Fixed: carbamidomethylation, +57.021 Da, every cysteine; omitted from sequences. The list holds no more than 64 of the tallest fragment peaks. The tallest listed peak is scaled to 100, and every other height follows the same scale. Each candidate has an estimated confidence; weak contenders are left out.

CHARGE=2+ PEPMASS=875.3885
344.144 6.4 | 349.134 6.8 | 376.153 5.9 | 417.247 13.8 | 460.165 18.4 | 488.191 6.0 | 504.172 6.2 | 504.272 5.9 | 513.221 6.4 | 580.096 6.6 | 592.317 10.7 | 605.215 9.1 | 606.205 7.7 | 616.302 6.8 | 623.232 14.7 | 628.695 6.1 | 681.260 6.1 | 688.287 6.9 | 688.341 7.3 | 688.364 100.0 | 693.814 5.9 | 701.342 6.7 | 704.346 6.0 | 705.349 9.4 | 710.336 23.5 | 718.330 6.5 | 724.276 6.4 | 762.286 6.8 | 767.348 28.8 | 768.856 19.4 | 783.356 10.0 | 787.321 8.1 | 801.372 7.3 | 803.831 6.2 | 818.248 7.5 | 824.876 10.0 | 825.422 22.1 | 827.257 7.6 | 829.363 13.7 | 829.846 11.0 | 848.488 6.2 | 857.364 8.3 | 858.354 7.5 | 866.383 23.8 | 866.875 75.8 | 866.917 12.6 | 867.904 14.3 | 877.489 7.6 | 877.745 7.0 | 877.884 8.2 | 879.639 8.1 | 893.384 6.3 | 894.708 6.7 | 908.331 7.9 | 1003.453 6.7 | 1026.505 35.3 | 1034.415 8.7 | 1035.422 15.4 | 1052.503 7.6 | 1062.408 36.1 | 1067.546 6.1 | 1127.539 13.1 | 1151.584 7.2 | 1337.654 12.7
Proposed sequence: TDDQYTSNHPSSLER, very strong
Formula: C71H108N22O30
Calculated mass: 1748.7602 Da
Precursor error: +1.3 ppm
Matched intensity: 53%
Cleavages seen: 9 of 14
Measured neutral mass: 1748.762 Da
Order not fixed by the main ion series: D3-Q4, S7-N8, P10-S11, L13-R15
Marked peaks: 688.36 -> y6 | 866.88 -> precursor-17(2+) | 1062.41 -> b9 | 1026.51 -> y9 | 767.35 -> y13(2+) | 866.38 -> precursor-18(2+) | 825.42 -> y7 | 460.17 -> b4 | 623.23 -> b5 | 417.25 -> y3 | 1127.54 -> y10 | 824.88 -> y14(2+) | 605.22 -> b5-18 | 1034.42 -> a9 | 908.33 -> b8-17 | 606.21 -> b5-17 | 724.28 -> b6 | 504.27 -> y4

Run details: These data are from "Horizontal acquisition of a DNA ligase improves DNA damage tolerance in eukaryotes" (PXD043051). The sample derives from Adineta vaga. Sample conditions: material: whole animal soluble protein extract. The sample was digested using trypsin. Instrument used: timsTOF Pro.